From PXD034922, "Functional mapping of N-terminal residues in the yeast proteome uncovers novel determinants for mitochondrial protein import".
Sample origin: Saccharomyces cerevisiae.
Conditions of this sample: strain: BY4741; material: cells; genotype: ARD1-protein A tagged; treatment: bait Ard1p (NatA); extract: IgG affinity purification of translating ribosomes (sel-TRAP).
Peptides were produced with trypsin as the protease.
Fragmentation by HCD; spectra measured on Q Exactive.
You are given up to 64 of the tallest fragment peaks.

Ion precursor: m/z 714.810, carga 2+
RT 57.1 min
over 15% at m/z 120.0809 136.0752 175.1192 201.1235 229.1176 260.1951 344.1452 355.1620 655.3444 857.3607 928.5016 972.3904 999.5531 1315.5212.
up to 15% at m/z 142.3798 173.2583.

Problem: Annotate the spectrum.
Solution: 120.0809 (imm. F); 175.1192 (y1); 201.1235 (a2); 229.1176 (b2); 344.1452 (b3); 857.3607 (y7); 972.3904 (y8); 1315.5212 (y11)

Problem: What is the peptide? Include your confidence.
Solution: IDDIDSMMGFER
Probability: 0.99

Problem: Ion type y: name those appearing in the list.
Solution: y1, y7, y8 and y11.

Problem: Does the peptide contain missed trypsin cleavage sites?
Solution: No.

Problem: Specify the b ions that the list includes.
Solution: b2 and b3.

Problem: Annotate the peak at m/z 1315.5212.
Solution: The signal at m/z 1315.5212 is annotated y11: the last 11 residues (DDIDSMMGFER), charge 1+.